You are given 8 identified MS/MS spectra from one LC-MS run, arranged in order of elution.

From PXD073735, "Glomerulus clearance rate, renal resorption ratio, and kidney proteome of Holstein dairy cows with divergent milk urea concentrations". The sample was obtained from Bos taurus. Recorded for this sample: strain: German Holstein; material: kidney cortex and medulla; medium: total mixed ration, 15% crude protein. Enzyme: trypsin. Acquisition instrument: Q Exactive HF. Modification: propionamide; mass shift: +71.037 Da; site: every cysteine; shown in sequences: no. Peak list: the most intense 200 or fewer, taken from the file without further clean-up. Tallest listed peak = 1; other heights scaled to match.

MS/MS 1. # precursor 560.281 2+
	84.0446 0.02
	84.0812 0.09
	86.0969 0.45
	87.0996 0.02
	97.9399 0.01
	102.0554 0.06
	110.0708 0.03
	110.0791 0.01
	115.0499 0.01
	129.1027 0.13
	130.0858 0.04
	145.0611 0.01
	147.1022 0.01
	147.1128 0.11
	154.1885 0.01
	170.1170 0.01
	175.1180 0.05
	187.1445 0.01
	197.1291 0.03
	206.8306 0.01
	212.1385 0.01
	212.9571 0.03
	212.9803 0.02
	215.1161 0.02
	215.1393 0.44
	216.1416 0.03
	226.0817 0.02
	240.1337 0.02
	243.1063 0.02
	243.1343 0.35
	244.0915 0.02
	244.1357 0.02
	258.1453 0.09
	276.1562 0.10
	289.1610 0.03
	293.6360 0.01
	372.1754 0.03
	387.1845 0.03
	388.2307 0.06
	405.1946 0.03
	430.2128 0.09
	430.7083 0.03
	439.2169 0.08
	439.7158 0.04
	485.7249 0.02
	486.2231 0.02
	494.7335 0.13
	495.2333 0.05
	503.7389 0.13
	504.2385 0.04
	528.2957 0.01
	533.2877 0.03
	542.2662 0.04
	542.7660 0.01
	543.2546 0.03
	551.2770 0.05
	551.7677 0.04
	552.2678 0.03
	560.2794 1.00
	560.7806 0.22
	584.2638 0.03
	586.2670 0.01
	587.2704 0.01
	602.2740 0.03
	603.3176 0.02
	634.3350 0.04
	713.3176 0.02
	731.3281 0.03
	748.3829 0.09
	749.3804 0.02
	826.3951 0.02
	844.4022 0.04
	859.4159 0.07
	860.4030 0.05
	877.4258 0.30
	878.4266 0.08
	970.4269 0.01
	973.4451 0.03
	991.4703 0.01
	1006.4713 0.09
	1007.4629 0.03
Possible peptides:
  LEENTKEEK | 0.99
Fragment annotation:
- immonium E-H2O, 84.0446
- immonium K-NH3, 84.0812
- immonium L/I, 86.0969
- immonium L/I 13C, 87.0996
- immonium E, 102.0554
- y1-H2O, 129.1027
- y1-NH3, 130.0858
- y1, 147.1128
- a2, 215.1393
- a2 13C, 216.1416
- internal EN-H2O, 226.0817
- b2, 243.1343
- internal EN, 244.0915
- b2 13C, 244.1357
- y2-H2O, 258.1453
- y2, 276.1562
- b3, 372.1754
- y3-H2O, 387.1845
- y3, 405.1946
- y7-H2O²⁺, 430.2128
- y7-NH3²⁺, 430.7083
- y7²⁺, 439.2169
- y7²⁺ 13C, 439.7158
- b4, 486.2231
- y8-H2O²⁺, 494.7335
- y8-H2O²⁺ 13C, 495.2333
- y8²⁺, 503.7389
- y8²⁺ 13C, 504.2385
- y4, 533.2877
- precursor-H2O²⁺, 551.2770
- precursor-NH3²⁺, 551.7677
- precursor-NH3²⁺ 13C, 552.2678
- precursor²⁺, 560.2794
- precursor²⁺ 13C, 560.7806
- y5, 634.3350
- y6, 748.3829
- y6 13C, 749.3804
- b7-H2O, 826.3951
- b7, 844.4022
- y7-H2O, 859.4159
- y7-NH3, 860.4030
- y7, 877.4258
- y7 13C, 878.4266
- b8, 973.4451
- y8, 1006.4713

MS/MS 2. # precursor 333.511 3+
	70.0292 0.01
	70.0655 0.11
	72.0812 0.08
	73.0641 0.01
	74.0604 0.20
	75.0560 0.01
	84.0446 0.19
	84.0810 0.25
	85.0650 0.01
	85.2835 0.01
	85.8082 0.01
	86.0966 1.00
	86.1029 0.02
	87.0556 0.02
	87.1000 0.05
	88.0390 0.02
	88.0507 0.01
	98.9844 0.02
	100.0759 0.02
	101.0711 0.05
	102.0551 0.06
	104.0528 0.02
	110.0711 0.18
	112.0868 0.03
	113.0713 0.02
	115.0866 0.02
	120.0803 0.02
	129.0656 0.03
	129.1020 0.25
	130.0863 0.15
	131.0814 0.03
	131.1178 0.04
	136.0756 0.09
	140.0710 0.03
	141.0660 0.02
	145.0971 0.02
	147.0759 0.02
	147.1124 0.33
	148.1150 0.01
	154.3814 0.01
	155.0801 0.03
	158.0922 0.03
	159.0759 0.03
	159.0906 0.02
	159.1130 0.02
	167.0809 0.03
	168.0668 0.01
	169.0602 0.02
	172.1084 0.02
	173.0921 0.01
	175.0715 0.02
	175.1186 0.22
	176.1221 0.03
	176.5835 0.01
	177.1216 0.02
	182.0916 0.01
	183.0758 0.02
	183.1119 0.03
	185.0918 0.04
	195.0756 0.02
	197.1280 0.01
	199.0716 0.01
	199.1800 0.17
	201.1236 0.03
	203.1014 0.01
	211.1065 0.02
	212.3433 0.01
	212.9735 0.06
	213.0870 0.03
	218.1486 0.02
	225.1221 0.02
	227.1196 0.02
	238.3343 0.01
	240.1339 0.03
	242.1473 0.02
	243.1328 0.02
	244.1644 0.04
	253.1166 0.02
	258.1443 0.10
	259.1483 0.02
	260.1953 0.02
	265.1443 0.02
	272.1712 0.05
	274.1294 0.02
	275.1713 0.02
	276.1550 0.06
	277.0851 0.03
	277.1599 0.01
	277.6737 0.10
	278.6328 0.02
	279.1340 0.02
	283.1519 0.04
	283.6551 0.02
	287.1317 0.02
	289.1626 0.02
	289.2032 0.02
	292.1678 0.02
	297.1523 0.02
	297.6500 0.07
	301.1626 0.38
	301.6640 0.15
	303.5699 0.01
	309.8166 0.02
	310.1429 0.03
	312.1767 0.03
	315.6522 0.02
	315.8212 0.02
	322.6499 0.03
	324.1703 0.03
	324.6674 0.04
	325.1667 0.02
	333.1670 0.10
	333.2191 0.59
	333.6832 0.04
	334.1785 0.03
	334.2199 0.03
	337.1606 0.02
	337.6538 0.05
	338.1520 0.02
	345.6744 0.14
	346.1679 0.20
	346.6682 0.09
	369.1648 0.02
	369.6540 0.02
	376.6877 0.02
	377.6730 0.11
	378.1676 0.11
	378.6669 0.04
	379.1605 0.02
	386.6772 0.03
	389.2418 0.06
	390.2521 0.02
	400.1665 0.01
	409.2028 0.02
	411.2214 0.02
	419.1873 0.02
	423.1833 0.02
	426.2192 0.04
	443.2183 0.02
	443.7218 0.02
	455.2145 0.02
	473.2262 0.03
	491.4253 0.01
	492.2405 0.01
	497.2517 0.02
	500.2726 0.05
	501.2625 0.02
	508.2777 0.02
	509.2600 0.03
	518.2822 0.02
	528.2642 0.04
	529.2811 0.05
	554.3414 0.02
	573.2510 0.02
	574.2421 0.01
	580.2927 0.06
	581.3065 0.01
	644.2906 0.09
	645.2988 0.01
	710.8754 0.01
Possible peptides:
  IIQAM[+15.9949]NHR | 0.99
Fragment annotation:
- immonium Q-NH3, 84.0446
- immonium L/I, 86.0966
- immonium N, 87.0556
- immonium L/I 13C, 87.1000
- immonium Q, 101.0711
- immonium M, 104.0528
- immonium H, 110.0711
- immonium R-NH3, 112.0868
- y1-NH3, 158.0922
- y1, 175.1186
- y1 13C, 176.1221
- a2, 199.1800
- y4²⁺, 287.1317
- y2, 312.1767
- y5²⁺, 322.6499
- y6-NH3²⁺, 378.1676
- y6-NH3²⁺ 13C, 378.6669
- y6²⁺, 386.6772
- y7-CH4SO²⁺, 411.2214
- y3, 426.2192
- y7²⁺, 443.2183
- y4-CH4SO, 509.2600
- y4, 573.2510
- y5-CH4SO, 580.2927
- y5, 644.2906
- y5 13C, 645.2988

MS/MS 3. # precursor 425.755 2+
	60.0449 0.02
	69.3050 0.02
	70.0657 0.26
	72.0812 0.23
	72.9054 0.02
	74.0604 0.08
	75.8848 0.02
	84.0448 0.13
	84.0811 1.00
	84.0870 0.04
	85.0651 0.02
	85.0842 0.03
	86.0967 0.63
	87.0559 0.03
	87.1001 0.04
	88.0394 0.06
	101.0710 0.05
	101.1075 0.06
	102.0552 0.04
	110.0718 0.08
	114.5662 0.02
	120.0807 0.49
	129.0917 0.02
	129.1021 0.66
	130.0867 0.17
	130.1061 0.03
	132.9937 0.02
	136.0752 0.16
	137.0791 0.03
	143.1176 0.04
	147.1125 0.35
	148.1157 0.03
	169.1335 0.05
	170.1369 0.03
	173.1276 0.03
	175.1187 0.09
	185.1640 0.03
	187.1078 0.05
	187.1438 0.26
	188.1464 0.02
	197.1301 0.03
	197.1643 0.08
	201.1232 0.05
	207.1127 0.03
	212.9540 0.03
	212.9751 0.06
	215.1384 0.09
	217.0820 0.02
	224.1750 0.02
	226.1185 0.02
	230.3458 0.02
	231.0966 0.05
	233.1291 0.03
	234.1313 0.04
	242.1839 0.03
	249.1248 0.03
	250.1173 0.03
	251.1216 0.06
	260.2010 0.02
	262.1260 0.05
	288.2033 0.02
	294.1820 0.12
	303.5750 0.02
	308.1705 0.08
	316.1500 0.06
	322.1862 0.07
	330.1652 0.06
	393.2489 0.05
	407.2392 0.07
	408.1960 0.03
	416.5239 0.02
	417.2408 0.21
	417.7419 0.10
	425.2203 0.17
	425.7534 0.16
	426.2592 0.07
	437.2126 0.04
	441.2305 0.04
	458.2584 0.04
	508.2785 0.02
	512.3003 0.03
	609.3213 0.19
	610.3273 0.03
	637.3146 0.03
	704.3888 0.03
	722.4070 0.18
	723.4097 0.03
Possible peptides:
  KLTDVFK | 0.99
Fragment annotation:
- immonium V, 72.0812
- immonium T, 74.0604
- immonium K-NH3, 84.0811
- immonium K-NH3 13C, 85.0842
- immonium L/I, 86.0967
- immonium L/I 13C, 87.1001
- immonium D, 88.0394
- a1, 101.1075
- immonium F, 120.0807
- y1-H2O, 129.1021
- y1-NH3, 130.0867
- y1-H2O 13C, 130.1061
- y1, 147.1125
- y1 13C, 148.1157
- b2-H2O, 224.1750
- b2, 242.1839
- y2, 294.1820
- internal TDV, 316.1500
- internal LTD, 330.1652
- y3, 393.2489
- precursor-NH3²⁺, 417.2408
- precursor-NH3²⁺ 13C, 417.7419
- precursor²⁺, 425.7534
- precursor²⁺ 13C, 426.2592
- b4-NH3, 441.2305
- b4, 458.2584
- y4, 508.2785
- y5, 609.3213
- y5 13C, 610.3273
- b6, 704.3888
- y6, 722.4070
- y6 13C, 723.4097

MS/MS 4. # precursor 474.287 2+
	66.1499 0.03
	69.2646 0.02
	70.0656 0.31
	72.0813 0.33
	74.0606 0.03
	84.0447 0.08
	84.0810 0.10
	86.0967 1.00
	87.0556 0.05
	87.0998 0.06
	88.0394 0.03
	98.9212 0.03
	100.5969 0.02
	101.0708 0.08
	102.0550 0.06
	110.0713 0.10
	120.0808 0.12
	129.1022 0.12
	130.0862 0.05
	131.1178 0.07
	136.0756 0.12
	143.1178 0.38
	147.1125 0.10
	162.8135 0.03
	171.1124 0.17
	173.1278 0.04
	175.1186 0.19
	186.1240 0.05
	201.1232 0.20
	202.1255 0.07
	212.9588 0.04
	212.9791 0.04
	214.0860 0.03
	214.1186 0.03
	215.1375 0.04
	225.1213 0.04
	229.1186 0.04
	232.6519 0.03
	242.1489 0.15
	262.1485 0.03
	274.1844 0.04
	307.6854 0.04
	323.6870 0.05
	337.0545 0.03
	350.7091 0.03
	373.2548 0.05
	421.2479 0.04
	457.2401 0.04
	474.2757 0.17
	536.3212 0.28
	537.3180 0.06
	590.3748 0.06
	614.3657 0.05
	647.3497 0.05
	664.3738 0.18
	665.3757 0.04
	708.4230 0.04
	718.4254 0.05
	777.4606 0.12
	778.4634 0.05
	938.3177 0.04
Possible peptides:
  GILQYVVR | 0.99
Fragment annotation:
- immonium V, 72.0813
- immonium Q-NH3, 84.0447
- immonium L/I, 86.0967
- immonium L/I 13C, 87.0998
- immonium Q, 101.0708
- immonium Y, 136.0756
- a2, 143.1178
- b2, 171.1124
- y1, 175.1186
- internal LQ, 242.1489
- y2, 274.1844
- y3, 373.2548
- y4, 536.3212
- y5-NH3, 647.3497
- y5, 664.3738
- y5 13C, 665.3757
- y6, 777.4606
- y6 13C, 778.4634

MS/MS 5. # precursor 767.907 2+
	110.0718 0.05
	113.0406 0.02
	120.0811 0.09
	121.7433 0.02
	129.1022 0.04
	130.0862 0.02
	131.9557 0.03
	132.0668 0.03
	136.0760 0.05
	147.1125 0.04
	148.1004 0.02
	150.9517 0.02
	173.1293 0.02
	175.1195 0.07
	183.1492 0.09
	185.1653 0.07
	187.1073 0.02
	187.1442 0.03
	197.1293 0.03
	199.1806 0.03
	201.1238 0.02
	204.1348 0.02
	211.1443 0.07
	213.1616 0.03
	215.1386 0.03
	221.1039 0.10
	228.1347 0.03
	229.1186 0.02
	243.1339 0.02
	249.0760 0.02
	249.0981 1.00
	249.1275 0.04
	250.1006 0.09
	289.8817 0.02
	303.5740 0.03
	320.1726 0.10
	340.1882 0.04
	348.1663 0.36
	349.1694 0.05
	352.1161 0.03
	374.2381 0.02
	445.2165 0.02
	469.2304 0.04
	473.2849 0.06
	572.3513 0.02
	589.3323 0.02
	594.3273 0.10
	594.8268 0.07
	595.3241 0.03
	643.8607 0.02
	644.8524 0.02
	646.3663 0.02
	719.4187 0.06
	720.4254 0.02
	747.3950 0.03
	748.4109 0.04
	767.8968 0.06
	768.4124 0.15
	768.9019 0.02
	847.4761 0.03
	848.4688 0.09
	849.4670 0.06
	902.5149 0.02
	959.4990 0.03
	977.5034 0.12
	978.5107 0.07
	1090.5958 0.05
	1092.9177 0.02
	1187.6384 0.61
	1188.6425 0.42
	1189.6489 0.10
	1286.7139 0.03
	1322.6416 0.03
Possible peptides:
  [-17.0265]-QHVPLEEFVANLR | 0.99
Fragment annotation:
- immonium H, 110.0718
- immonium F, 120.0811
- y1, 175.1195
- internal PL-CO, 183.1492
- internal VP, 197.1293
- internal PL, 211.1443
- internal LE-CO, 215.1386
- a2, 221.1039
- internal NL, 228.1347
- internal LE, 243.1339
- b2, 249.0981
- b2 13C, 250.1006
- a3, 320.1726
- internal PLE, 340.1882
- b3, 348.1663
- b3 13C, 349.1694
- b4, 445.2165
- internal PLEE, 469.2304
- y4, 473.2849
- y5, 572.3513
- y10²⁺, 594.3273
- y10²⁺ 13C, 594.8268
- y10²⁺ 13C2, 595.3241
- y11²⁺, 643.8607
- y6, 719.4187
- y6 13C, 720.4254
- y7, 848.4688
- y7 13C, 849.4670
- y8-H2O, 959.4990
- y8, 977.5034
- y8 13C, 978.5107
- y9, 1090.5958
- y10, 1187.6384
- y10 13C, 1188.6425
- y10 13C2, 1189.6489
- y11, 1286.7139

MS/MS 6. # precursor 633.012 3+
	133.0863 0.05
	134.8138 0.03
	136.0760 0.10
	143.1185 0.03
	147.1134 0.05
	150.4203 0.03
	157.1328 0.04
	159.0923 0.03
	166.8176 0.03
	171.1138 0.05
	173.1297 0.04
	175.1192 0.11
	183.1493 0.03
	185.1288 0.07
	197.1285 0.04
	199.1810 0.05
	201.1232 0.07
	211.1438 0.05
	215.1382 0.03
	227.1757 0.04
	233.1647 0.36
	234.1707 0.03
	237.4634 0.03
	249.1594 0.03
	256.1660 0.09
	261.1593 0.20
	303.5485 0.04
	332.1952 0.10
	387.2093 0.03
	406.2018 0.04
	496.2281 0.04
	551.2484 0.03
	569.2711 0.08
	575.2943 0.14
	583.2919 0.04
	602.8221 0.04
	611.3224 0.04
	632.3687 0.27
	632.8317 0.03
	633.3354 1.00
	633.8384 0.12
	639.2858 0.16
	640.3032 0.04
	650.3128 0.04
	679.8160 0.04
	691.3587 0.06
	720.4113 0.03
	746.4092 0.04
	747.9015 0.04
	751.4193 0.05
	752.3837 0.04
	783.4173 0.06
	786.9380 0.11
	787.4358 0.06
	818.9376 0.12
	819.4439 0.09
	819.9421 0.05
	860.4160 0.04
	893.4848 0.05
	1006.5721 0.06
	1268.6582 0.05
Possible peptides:
  FLAAIISSVDKIPYGM[+15.9949]R | 0.90
Fragment annotation:
- immonium Y, 136.0760
- internal LA-CO, 157.1328
- internal IS-CO, 173.1297
- y1, 175.1192
- internal IP-CO, 183.1493
- internal LA, 185.1288
- internal II-CO, 199.1810
- internal IS, 201.1232
- internal IP, 211.1438
- internal II, 227.1757
- a2, 233.1647
- a2 13C, 234.1707
- internal LAA, 256.1660
- b2, 261.1593
- b3, 332.1952
- y5-CH4SO, 575.2943
- y5, 639.2858
- y12²⁺, 691.3587
- y13²⁺, 747.9015
- b14-NH3²⁺, 751.4193
- y6, 752.3837
- y14²⁺, 783.4173
- y15-CH4SO²⁺, 786.9380
- y15-CH4SO²⁺ 13C, 787.4358
- y15²⁺, 818.9376
- y15²⁺ 13C, 819.4439
- y15²⁺ 13C2, 819.9421

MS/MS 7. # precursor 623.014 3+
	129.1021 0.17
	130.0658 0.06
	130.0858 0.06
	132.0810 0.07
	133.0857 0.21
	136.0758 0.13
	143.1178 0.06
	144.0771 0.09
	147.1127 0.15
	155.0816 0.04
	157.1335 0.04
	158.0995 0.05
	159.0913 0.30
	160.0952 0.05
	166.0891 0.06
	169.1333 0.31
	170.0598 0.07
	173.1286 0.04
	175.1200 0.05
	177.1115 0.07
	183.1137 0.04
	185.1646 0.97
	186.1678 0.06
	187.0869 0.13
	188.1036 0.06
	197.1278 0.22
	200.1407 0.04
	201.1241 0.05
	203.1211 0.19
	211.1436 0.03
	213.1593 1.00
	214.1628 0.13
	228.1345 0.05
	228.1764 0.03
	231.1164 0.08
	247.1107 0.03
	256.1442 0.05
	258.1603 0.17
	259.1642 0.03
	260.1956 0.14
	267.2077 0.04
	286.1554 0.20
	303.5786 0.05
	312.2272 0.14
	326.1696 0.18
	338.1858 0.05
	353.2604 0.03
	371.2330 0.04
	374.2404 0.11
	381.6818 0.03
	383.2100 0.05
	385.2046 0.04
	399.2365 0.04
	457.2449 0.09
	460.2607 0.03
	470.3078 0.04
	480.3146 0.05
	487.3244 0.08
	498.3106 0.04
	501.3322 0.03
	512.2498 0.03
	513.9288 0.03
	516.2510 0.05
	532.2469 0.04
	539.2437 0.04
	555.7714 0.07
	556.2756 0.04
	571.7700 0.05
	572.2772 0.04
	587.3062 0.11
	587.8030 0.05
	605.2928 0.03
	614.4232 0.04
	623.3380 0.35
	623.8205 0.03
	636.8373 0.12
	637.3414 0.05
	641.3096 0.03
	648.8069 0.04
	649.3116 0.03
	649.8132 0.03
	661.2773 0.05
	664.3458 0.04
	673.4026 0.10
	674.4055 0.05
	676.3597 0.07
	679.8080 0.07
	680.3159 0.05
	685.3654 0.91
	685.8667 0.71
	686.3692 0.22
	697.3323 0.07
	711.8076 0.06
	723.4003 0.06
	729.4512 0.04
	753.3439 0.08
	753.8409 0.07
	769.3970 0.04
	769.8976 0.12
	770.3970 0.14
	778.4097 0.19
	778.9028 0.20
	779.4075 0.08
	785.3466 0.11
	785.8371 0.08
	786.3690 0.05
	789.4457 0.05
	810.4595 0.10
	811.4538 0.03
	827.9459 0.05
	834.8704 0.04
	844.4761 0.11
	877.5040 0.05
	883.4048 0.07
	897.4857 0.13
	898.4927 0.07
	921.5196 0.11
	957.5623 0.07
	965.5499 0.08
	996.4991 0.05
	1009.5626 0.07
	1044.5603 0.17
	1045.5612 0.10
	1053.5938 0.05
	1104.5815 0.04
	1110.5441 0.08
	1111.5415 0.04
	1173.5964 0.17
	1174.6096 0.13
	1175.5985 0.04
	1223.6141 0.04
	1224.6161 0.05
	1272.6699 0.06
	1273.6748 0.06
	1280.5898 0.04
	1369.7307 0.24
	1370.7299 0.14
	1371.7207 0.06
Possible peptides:
  VLVWPVEFSHWLNIK | 0.99
Fragment annotation:
- y1-H2O, 129.1021
- y1-NH3, 130.0858
- y1, 147.1127
- immonium W, 159.0913
- immonium W 13C, 160.0952
- internal PV-CO, 169.1333
- a2, 185.1646
- a2 13C, 186.1678
- internal PV, 197.1278
- internal LN-CO, 200.1407
- b2, 213.1593
- b2 13C, 214.1628
- internal LN, 228.1345
- internal VW-CO, 258.1603
- internal VW-CO 13C, 259.1642
- y2, 260.1956
- internal VW, 286.1554
- b3, 312.2272
- internal PVE, 326.1696
- y3, 374.2404
- internal VWP, 383.2100
- internal LVW, 399.2365
- a4, 470.3078
- y4, 487.3244
- b4, 498.3106
- internal WPVE, 512.2498
- y9²⁺, 587.3062
- y9²⁺ 13C, 587.8030
- y10²⁺, 636.8373
- y10²⁺ 13C, 637.3414
- y5, 673.4026
- y5 13C, 674.4055
- y11-H2O²⁺, 676.3597
- y11²⁺, 685.3654
- y11²⁺ 13C, 685.8667
- y11²⁺ 13C2, 686.3692
- internal PVEFSH, 697.3323
- y12-H2O²⁺, 769.3970
- y12-NH3²⁺, 769.8976
- y12-NH3²⁺ 13C, 770.3970
- y12²⁺, 778.4097
- y6, 810.4595
- y13²⁺, 827.9459
- y7, 897.4857
- y7 13C, 898.4927
- y8, 1044.5603
- y8 13C, 1045.5612
- y9, 1173.5964
- y9 13C, 1174.6096
- y10, 1272.6699
- y10 13C, 1273.6748
- y11, 1369.7307
- y11 13C, 1370.7299
Probable second peptide in the scan: M[+15.9949]VVDAVMM[+15.9949]LDDLLQLK, 3+, precursor 622.65. Ions: b2 247.1107, y5 614.4232, y6 729.4512, y7 844.4761, y8 957.5623

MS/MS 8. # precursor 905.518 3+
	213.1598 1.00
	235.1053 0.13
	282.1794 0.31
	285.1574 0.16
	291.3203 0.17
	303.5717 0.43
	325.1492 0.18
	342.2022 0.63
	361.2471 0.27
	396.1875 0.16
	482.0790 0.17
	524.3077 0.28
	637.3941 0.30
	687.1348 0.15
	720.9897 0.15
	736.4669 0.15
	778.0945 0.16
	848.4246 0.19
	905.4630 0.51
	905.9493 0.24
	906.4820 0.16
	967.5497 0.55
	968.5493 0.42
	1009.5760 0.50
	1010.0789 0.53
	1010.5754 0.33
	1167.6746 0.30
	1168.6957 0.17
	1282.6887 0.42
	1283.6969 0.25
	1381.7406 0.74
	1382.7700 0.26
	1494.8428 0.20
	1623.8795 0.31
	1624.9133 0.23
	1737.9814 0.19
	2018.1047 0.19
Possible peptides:
  VIEVNAAPALLEIVDTVGAEHLVTLK | 0.90
Fragment annotation:
- b2, 213.1598
- internal PAL, 282.1794
- b3, 342.2022
- y3, 361.2471
- internal PALLE, 524.3077
- internal PALLEI, 637.3941
- y9, 967.5497
- y9 13C, 968.5493
- y19²⁺, 1009.5760
- y19²⁺ 13C, 1010.0789
- y19²⁺ 13C2, 1010.5754
- y11, 1167.6746
- y12, 1282.6887
- y12 13C, 1283.6969
- y13, 1381.7406
- y14, 1494.8428
- y15, 1623.8795
- y19, 2018.1047